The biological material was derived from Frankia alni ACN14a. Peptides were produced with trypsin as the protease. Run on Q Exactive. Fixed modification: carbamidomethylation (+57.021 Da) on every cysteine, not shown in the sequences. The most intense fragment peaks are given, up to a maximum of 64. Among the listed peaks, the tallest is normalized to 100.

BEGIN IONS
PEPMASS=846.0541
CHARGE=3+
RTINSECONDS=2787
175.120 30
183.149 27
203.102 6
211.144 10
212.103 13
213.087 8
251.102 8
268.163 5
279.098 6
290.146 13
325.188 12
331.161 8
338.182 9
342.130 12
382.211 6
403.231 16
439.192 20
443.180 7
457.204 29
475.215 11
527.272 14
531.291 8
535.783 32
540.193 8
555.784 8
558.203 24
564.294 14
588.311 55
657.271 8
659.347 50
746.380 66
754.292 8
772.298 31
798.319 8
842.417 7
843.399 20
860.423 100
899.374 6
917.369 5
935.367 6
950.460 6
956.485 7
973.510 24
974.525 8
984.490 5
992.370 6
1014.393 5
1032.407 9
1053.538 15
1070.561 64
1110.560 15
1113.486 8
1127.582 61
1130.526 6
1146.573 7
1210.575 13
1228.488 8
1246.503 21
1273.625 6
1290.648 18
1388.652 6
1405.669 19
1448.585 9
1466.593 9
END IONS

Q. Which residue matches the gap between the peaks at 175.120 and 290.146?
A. A gap of 115.026 fits aspartate (D), residue mass 115.027.

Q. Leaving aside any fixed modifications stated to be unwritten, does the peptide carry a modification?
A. None.

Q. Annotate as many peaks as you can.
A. 175.120: y1+ +R; 290.146: y2+ +D; 403.231: y3+ +L; 531.291: y4+ +Q; 588.311: y5+ +G; 659.347: y6+ +A; 746.380: y7+ +S; 860.423: y8+ +N; 973.510: y9+ +L; 1070.561: y10+ +P; 535.783: y10++; 1127.582: y11+ +G; 564.294: y11++; 1290.648: y12+ +Y; 1405.669: y13+ +D; 331.161: b4+; 475.215: b6+ +GS; 1032.407: b11+; 1246.503: b13+ +VD; 1466.593: b15+ +YG; 842.417: y8-H2O+; 843.399: y8-NH3+; 956.485: y9-NH3+; 1053.538: y10-NH3+; 527.272: y10-NH3++; 1110.560: y11-NH3+; 555.784: y11-NH3++; 1273.625: y12-NH3+; 1388.652: y13-NH3+; 212.103: b3-H2O+; 457.204: b6-H2O+; 899.374: b10-H2O+; 1014.393: b11-H2O+; 1228.488: b13-H2O+; 1448.585: b15-H2O+; 183.149: PL-CO internal; 211.144: PL internal; 213.087: PD internal; 251.102: DY-CO internal; 268.163: GPL internal; 279.098: DY internal; 325.188: PLN internal; 342.130: PDE internal; 382.211: GPLN internal; 443.180: PDET internal; 558.203: PDETD internal; 657.271: PDETDV internal

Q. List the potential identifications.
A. {"GTATGSPDETDVDYGPLNSAGQLDR": "99%"}

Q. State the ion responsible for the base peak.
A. For m/z 860.423, the assignment is y8+: the last 8 residues (NSAGQLDR), charge 1+.

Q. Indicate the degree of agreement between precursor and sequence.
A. From the calculated m/z, 846.0526, an error of +1.7 ppm follows.

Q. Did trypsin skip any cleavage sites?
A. Count: 0.

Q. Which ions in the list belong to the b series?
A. b4, b6, b11, b13 and b15.